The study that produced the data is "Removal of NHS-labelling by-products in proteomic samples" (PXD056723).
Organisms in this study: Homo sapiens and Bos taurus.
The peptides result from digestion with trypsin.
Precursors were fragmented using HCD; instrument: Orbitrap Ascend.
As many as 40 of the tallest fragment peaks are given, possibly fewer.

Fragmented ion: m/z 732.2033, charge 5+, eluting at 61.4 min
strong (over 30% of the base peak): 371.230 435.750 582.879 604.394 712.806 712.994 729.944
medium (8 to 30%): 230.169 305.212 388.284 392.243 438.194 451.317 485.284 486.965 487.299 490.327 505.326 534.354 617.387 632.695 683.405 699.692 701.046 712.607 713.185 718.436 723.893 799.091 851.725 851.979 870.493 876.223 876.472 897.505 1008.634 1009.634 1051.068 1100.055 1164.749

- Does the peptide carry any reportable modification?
  Yes, it is modified: a TMTpro tag on the N-terminus, a TMTpro tag on K8, phosphorylation on S17, a TMTpro tag on K21 and a TMTpro tag on K22.

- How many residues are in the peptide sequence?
  It contains 22 residues.

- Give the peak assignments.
  305.212  tag ion
371.230  b4++
392.243  b1+
435.750  b5++
438.194  int. PPQD
451.317  y1+
485.284  b6++
486.965  b8+++
487.299  b8+++ iso1
490.327  int. GK(tmtpro)
505.326  b2+
534.354  y4++
582.879  y5++
604.394  b3+
617.387  y6-H3PO4++
632.695  b12+++
712.607  prec-H3PO4^5
712.806  prec-H3PO4^5 iso1
718.436  int. EVGK(tmtpro)
723.893  y7++
729.944  b8++
870.493  b5+
1051.068  y14-H3PO4++
1100.055  y14++
1164.749  y5+

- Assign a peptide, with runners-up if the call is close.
  (tmtpro)-SLVHEVGK(tmtpro)PPQDVTDDS(ph)PPSK(tmtpro)K(tmtpro)
Confidence in the match: secure, 99%

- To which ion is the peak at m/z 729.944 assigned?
  m/z 729.944 is identified as b8++, representing the first 8 residues (SLVHEVGK), charge 2+.

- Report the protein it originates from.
  Msx2-interacting protein (SPEN, Q96T58, Homo sapiens), residues 1206 to 1227; it is shared, with other genes numbering 1.

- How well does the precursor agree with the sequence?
  The m/z should be 732.2067 in theory, so the error is -4.6 ppm.

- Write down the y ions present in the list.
  y1, y4, y5, y7 and y14.